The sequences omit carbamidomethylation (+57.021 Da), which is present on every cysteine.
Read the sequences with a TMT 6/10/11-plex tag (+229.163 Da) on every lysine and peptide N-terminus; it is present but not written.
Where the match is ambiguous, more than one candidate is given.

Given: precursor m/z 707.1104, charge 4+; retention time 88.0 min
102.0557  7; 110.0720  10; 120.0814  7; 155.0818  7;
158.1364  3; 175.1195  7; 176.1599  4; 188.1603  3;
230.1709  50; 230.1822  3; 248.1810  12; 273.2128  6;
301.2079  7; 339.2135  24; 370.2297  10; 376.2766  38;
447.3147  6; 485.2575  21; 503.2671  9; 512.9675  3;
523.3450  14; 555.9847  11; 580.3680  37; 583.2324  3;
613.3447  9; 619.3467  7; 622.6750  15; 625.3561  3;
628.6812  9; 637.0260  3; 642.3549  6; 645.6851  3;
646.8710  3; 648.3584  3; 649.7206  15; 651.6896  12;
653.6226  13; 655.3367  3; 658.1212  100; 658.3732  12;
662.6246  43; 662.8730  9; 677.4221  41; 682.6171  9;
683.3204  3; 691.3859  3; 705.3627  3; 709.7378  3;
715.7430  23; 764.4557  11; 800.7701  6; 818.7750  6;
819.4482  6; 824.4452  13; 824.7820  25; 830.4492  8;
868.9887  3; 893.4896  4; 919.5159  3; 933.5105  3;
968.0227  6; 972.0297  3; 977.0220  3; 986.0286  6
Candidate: AS[Phospho]DES[Phospho]LRKVQEAESPGFK
Reliability: 95%
Chemical formula: C108[13C]12H198N27[15N]3O43P2
Calculated monoisotopic mass: 2824.4018 Da
Error: +3.8 ppm
Intensity explained: 40%
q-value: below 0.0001
From protein: Sodium-dependent phosphate transporter 2 (Slc20a2, Q80UP8)
Position in protein: 255-272
Organism: Mus musculus
Neutral mass: 2824.412 Da
Order taken from the database: S2-D3, E4-S5, L6-A12
Marked peaks: {"whole tag": 230.1709, "y4": 677.4221, "y1": 376.2766, "y3": 580.3680, "y4^2": 339.2135, "b3-H3PO4": 485.2575, "y13^3": 649.7206, "y2": 523.3450, "y5": 764.4557, "b2-H3PO4": 370.2297, "prec-H3PO4^4": 682.6171, "b1": 301.2079, "imm(E)": 102.0557, "imm(F)": 120.0814, "a1": 273.2128, "y6": 893.4896, "b3": 583.2324}

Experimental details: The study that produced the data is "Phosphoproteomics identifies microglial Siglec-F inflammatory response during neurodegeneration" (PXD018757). Origin (species): Mus musculus. Sample details: method: TMT labelled, phosphopeptide enrichment, LC-MS/MS. Protease for the digest: trypsin. Which fragmentation method? HCD.